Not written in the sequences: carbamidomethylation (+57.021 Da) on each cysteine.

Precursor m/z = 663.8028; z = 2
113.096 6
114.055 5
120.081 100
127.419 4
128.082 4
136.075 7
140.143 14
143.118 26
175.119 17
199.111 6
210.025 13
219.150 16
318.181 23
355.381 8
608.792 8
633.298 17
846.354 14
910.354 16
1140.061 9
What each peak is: 120.081 [immonium F]; 143.118 [a2]; 318.181 [b3]; 175.119 [y1]; 910.354 [y8]; 846.354 [y8-CH4SO]
Candidate: GLFVEAM[Oxidation]TDGDR
ID confidence: 90%
PTMs: oxidation on M7
Chemical formula: C55H87N15O21S
Backbone bonds with an ion: 3 of 11
Order not shown by the fragments: G1-F3, E5-D11

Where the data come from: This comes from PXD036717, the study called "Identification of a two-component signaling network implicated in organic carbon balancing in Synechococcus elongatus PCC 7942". The specimen is from Synechococcus elongatus PCC 7942 = FACHB-805. The sample: strain: PCC 7942; material: cells; genotype: sucrose export strain (CscB-SPS); extract: streptavidin-enriched biotinylated proteins; comparison: ManS-APEX2 bait versus parent strain without fusion. For digestion, trypsin was used. The mass spectrometer was Q Exactive. Fragments with a clear isotope pattern were recalculated as singly charged ions.